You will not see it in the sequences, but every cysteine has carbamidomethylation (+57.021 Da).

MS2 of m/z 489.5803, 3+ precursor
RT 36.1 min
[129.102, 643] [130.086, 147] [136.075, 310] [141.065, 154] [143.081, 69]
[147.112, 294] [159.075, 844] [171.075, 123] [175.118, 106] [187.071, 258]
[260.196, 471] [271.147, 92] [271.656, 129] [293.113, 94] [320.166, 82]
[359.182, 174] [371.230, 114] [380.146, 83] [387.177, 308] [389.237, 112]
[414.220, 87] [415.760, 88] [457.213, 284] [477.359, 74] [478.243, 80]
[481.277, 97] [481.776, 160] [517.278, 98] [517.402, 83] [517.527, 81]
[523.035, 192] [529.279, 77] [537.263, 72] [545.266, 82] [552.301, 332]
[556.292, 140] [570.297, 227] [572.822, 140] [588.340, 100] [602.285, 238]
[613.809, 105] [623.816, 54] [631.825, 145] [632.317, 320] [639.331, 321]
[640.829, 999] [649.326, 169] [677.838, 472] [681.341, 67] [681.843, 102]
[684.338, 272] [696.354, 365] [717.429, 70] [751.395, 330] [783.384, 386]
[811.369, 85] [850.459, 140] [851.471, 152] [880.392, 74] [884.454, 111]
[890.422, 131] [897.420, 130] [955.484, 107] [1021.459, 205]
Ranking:
#1 DANRLNSGSYELK, probability 99%
Molecular formula: C61H99N19O23 | Calculated mass: 1465.7161 Da | Precursor mass error: +2.0 ppm | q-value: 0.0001 | Protein match: Titin (Ttn, A2ASS6) | Measured neutral mass: 1465.719 Da | Stretches of unproven order: D1-A2, N3-R4
What each peak is:
147.112  y1
260.196  y2
389.237  y3
552.301  y4
639.331  y5
320.166  y5(2+)
696.354  y6
783.384  y7
897.420  y8
640.829  y11(2+)
187.071  b2
457.213  b4
570.297  b5
684.338  b6
129.102  y1-H2O
130.086  y1-NH3
371.230  y3-H2O
880.392  y8-NH3
631.825  y11-H2O(2+)
632.317  y11-NH3(2+)
811.369  b8-NH3
159.075  a2
293.113  int(YE)
380.146  int(SYE)
136.075  imm(Y)

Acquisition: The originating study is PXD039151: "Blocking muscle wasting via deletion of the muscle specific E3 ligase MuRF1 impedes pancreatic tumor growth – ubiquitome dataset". In terms of species, the sample is from Mus musculus. Recorded for this sample: material: tibialis anterior muscle (pooled); extract: diGly (K-ε-GG) ubiquitin remnant peptide enrichment. Digestion protease: trypsin. Mass spectrometer Orbitrap Fusion Lumos, fragmentation HCD.